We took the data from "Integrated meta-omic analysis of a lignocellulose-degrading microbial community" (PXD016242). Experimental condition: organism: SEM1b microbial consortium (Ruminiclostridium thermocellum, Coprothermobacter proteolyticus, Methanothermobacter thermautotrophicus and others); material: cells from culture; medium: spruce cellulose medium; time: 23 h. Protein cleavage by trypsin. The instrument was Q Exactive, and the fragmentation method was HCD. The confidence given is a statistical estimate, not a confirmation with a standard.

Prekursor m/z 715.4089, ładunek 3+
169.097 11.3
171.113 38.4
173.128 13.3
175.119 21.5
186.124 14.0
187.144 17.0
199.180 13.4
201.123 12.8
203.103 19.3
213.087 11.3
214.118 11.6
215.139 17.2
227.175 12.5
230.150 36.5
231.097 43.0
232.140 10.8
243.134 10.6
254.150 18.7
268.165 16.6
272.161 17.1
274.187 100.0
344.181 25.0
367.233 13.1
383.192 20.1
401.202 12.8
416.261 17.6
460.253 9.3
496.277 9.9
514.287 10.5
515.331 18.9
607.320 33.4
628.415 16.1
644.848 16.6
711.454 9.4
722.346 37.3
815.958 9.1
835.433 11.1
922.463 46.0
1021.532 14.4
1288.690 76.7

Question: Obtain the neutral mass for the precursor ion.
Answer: 2143.205 Da; that is (m/z − 1.00728) times 3.

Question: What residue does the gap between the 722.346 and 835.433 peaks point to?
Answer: That is a gap of 113.087, so it matches leucine or isoleucine (L/I) (residue mass 113.084).

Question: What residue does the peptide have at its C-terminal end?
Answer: Arginine, symbol R.

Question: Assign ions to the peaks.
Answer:
| m/z | ion |
|---|---|
| 175.119 | y1 +R |
| 274.187 | y2 +V |
| 460.253 | y4 +AD |
| 607.320 | y5 +F |
| 722.346 | y6 +D |
| 835.433 | y7 +L |
| 922.463 | y8 +S |
| 1021.532 | y9 +V |
| 1288.690 | y12 +PGL |
| 644.848 | y12++ |
| 815.958 | y15++ +ITK |
| 171.113 | b2 +GI |
| 272.161 | b3 +T |
| 401.202 | b4 +E |
| 514.287 | b5 +L |
| 254.150 | b3-H2O |
| 383.192 | b4-H2O |
| 496.277 | b5-H2O |
| 173.128 | int. SL-CO |
| 187.144 | int. IT-CO |
| 199.180 | int. LI-CO |
| 201.123 | int. SL |
| 203.103 | int. TE-CO |
| 213.087 | int. TE-H2O |
| 215.139 | int. IT |
| 227.175 | int. LI |
| 230.150 | int. TK |
| 231.097 | int. TE |
| 243.134 | int. EL |
| 268.165 | int. PGL |
| 344.181 | int. ITE |
| 367.233 | int. PGLV |

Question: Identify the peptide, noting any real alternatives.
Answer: GITELITKPGLVSLDFADVR (confidence 0.99)

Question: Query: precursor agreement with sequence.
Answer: The calculated value is m/z 715.4036, and the resulting error is +7.5 ppm.

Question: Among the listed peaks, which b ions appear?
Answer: b2, b3, b4 and b5.

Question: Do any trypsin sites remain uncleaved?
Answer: No missed cleavages.